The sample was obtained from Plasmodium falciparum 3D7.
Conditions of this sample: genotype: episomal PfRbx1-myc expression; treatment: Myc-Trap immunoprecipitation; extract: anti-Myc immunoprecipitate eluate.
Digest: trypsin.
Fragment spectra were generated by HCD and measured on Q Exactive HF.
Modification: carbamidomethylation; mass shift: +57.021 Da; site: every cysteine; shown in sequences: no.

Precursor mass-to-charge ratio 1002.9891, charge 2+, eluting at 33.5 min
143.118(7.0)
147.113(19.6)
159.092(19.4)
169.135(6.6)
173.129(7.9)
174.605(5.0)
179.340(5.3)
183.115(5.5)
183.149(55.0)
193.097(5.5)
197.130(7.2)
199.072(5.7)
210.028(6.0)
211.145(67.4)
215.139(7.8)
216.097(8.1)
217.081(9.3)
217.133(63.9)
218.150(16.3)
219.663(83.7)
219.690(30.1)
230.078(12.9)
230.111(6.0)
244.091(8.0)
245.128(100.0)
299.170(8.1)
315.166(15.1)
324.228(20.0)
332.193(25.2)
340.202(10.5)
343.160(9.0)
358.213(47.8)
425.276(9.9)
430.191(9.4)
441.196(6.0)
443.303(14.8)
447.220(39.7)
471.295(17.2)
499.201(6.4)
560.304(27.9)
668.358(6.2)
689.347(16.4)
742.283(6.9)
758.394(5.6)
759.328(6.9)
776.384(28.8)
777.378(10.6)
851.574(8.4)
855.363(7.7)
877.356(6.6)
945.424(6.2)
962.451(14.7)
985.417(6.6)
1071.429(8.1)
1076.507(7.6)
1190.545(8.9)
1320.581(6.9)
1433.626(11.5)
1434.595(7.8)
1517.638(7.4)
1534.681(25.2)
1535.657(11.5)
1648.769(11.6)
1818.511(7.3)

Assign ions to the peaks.
- y1, 147.11
- immonium W, 159.09
- PI-CO internal, 183.15
- IT-H2O internal, 197.13
- SE-H2O internal, 199.07
- PI internal, 211.15
- IT internal, 215.14
- TN internal, 216.10
- SE internal, 217.08
- a2, 217.13
- y2, 218.15
- DN internal, 230.08
- NE internal, 244.09
- b2, 245.13
- y3-NH3, 315.17
- PII internal, 324.23
- y3, 332.19
- b3-H2O, 340.20
- IDN internal, 343.16
- b3, 358.21
- PIIT internal, 425.28
- y4-NH3, 430.19
- a4, 443.30
- y4, 447.22
- b4, 471.30
- y5, 560.30
- PIITNE internal, 668.36
- y6, 689.35
- y13-NH3++, 759.33
- y7, 776.38
- y8-NH3, 945.42
- y8, 962.45
- y9, 1076.51
- y10, 1190.55
- y12, 1433.63
- y13, 1534.68

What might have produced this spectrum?
FPIITNENNWSEIDNAK - 0.99

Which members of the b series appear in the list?
b2, b3 and b4.

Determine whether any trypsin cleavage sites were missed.
Zero missed sites.

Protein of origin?
ER membrane protein complex subunit 1 (PF3D7_0811200, Q8IAU7), residues 662 to 678.

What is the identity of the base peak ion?
The m/z 245.128 peak is b2, meaning the first 2 residues (FP), charge 1+.